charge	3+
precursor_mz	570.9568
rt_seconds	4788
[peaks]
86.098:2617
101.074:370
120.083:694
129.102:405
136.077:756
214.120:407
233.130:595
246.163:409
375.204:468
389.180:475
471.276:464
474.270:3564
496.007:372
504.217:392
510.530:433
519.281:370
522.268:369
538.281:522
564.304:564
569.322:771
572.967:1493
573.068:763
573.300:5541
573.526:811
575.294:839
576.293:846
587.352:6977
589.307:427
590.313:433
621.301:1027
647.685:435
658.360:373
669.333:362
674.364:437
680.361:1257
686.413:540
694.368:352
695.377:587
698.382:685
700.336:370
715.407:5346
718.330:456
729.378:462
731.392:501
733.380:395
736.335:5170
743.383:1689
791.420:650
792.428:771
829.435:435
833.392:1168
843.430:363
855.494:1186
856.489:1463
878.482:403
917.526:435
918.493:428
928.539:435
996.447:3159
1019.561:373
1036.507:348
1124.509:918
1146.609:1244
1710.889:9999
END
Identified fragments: 86.098 [immonium L/I] | 120.083 [immonium F] | 136.077 [immonium Y] | 375.204 [y3] | 389.180 [internal-PYQ] | 474.270 [y4] | 587.352 [y5] | 621.301 [b5] | 698.382 [y6-NH3] | 715.407 [y6] | 718.330 [b6-H2O] | 736.335 [b6] | 833.392 [b7] | 878.482 [y7] | 996.447 [b8] | 1124.509 [b9]
Proposed peptide: KDFMVDPYQIVEAR
Estimated probability: 99%
Precursor mass error: +2.3 ppm
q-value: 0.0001

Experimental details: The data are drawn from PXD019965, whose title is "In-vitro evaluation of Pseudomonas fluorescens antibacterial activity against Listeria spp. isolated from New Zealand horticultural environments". Sample from Pseudomonas fluorescens. Recorded for this sample: material: cells; medium: BHI broth; time: 24 h growth; extract: whole-cell lysate, tryptic digest. Proteolytic enzyme: trypsin. The experiment used TripleTOF 6600 as its mass spectrometer.